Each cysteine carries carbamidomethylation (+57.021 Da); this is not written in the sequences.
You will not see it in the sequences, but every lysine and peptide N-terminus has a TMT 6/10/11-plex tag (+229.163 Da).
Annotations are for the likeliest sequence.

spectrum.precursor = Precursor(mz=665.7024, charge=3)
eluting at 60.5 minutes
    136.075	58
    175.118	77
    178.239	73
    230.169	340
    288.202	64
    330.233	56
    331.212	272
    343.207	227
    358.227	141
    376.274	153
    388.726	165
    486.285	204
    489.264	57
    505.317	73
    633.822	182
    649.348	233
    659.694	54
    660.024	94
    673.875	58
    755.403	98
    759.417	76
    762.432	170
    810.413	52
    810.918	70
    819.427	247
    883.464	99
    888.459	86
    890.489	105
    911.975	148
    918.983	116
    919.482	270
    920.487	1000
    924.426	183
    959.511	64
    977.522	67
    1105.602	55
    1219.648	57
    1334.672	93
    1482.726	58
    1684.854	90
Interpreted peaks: 376.274 y1 +K; 505.317 y2 +E; 331.212 y3 2+ +R; 388.726 y4 2+ +D; 1105.602 y7 +SIE; 673.875 y9 2+ +LQ; 755.403 y10 2+ +Y; 358.227 b1 +Q; 486.285 b2 +Q; 649.348 b3 +Y; 762.432 b4 +L; 890.489 b5 +Q; 977.522 b6 +S; 1219.648 b8 +IE; 1334.672 b9 +D; 810.413 b11 2+ +RE; 759.417 y4-NH3; 888.459 y5-NH3; 810.918 y11-NH3 2+; 959.511 b6-H2O; 330.233 a1; 659.694 precursor-H2O 3+; 660.024 precursor-NH3 3+; 136.075 Imm-Y; 230.169 cleaved tag
Peptide matches:
1. QQYLQSIEDREK	very strong, 99%
Mods: only the fixed ones; Theoretical neutral mass: 1994.0838 Da; Bond coverage: 10 of 11; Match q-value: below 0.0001; Taxon: Felis catus; Residues the ladder does not order: I7-E8

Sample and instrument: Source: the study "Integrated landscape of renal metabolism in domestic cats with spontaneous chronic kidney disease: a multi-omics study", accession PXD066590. The sample analysed here came from Felis catus. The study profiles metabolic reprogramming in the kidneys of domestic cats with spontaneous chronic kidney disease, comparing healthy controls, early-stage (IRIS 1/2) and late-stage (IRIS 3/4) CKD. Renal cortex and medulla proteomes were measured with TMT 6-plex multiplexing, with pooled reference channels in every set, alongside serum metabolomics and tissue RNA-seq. Proteolysis was carried out with trypsin. These spectra were measured on Orbitrap Fusion Lumos.